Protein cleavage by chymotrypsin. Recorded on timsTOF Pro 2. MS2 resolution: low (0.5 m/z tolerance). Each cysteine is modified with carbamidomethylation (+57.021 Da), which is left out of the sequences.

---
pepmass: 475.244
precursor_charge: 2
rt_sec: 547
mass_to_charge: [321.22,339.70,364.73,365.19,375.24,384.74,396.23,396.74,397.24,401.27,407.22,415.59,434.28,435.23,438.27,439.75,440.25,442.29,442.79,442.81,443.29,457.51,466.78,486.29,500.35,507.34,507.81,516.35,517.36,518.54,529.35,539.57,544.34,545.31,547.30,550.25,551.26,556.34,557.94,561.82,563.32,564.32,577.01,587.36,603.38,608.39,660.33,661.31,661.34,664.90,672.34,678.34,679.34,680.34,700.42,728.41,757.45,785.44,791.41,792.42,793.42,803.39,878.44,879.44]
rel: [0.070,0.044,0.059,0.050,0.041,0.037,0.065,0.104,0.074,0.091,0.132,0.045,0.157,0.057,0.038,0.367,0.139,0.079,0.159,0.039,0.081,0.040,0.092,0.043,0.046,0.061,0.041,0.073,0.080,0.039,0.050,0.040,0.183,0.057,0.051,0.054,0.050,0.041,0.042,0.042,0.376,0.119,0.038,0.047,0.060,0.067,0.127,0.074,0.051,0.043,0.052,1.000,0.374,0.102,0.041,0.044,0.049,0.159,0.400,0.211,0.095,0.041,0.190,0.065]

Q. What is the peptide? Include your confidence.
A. ASIDERMK [high, 99%]

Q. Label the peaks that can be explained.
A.
y3: 434.28
y3 isotope: 435.23
y7 2+: 439.75
b5: 516.35
y4: 563.32
y4 isotope: 564.32
y5-H2O: 660.33
b6: 672.34
y5: 678.34
y5 isotope: 679.34
b7-H2O: 785.44
y6: 791.41
y6 isotope: 792.42
b7: 803.39
y7: 878.44
y7 isotope: 879.44

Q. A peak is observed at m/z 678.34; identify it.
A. That peak, m/z 678.34, is y5: the last 5 residues (DERMK), charge 1+.

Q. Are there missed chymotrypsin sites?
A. Missed sites: 0.

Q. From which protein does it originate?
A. Dynactin subunit 2 (DCTN2, Q13561), residues 390 to 397.